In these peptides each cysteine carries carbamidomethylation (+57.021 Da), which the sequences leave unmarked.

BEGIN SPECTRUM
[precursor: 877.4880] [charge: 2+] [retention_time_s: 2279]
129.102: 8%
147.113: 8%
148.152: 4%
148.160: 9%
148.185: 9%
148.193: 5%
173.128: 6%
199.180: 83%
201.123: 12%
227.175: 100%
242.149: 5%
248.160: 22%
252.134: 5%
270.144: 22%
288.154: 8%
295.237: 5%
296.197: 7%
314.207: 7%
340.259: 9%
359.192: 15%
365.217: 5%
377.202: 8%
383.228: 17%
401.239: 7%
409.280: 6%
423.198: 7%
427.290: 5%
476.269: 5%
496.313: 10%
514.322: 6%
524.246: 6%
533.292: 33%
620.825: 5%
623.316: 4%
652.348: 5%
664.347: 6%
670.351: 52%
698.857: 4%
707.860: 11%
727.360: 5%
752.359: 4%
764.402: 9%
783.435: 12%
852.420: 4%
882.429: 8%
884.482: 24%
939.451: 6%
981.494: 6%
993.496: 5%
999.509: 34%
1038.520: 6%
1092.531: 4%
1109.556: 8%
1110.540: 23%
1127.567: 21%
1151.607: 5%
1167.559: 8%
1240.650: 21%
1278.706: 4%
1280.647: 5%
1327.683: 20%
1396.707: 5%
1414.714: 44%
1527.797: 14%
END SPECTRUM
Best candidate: ILISSLQDTLHGVETK
Chance of being right: 0.99
Also possible: none close
Theoretical neutral mass: 1752.9622 Da
Mass error: -0.4 ppm
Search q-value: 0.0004
Observed mass: 1752.961 Da
Stretches of unproven order: none
Interpreted peaks:
129.102	y1-H2O
147.113	y1
173.128	internal IS-CO
199.180	a2
201.123	internal IS
227.175	b2
242.149	internal LQ
248.160	y2
270.144	internal ISS-H2O
288.154	internal ISS
296.197	internal LIS-H2O
314.207	internal LIS
340.259	b3
359.192	y3-H2O
377.202	y3
401.239	internal LISS
409.280	b4-H2O
423.198	internal HGVE
427.290	b4
476.269	y4
496.313	b5-H2O
514.322	b5
533.292	y5
620.825	y11++
664.347	y12++
670.351	y6
698.857	y13-H2O++
707.860	y13++
764.402	y14++
783.435	y7
884.482	y8
981.494	y9-H2O
999.509	y9
1109.556	y10-H2O
1110.540	y10-NH3
1127.567	y10
1240.650	y11
1278.706	b12
1327.683	y12
1396.707	y13-H2O
1414.714	y13
1527.797	y14

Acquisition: Proteins were digested with trypsin. Acquired on Orbitrap Fusion.